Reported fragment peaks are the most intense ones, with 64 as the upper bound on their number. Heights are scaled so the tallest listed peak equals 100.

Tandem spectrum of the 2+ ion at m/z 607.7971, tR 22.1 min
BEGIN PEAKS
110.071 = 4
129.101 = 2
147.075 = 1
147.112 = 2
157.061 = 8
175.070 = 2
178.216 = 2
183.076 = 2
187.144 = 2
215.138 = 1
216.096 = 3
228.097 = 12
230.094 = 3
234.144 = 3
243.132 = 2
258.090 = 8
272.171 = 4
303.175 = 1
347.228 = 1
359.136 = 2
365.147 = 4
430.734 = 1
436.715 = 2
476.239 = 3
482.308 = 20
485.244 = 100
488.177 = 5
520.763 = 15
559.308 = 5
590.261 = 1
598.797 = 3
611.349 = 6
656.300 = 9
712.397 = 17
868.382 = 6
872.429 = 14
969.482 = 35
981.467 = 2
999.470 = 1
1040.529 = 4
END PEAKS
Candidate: SSAPC[Carbamidomethyl]TEPLPR
Confidence: very high
Modifications: carbamidomethylation on C5
Chemical formula: C50H83N15O18S
Theoretical neutral mass: 1213.5761 Da
Precursor mass error: +2.9 ppm
Share of listed intensity explained: 80%
Bonds covered: 7 of 10
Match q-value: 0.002
Neutral mass: 1213.580 Da
Specificity: one end was not made by the enzyme
Residues the ladder does not order: P8-L9, P10-R11
Fragment annotation: {"y2 +PR": 272.171, "y4 +PL": 482.308, "y5 +E": 611.349, "y6 +T": 712.397, "y7 +C[Carbamidomethyl]": 872.429, "y7++": 436.715, "y8 +P": 969.482, "y8++": 485.244, "y9++ +A": 520.763, "b2 +SS": 175.070, "y8-H2O++": 476.239, "b2-H2O": 157.061, "b3-H2O": 228.097, "a2": 147.075, "int. PC[Carbamidomethyl]-CO": 230.094, "int. PC[Carbamidomethyl]": 258.090, "int. PC[Carbamidomethyl]T": 359.136, "int. PC[Carbamidomethyl]TE": 488.177}

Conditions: The sample: run type: standard; material: synthetic tryptic peptide pool. Run on Orbitrap Fusion ETD, fragmented with HCD. No biological sample was used; the peptides were synthesised.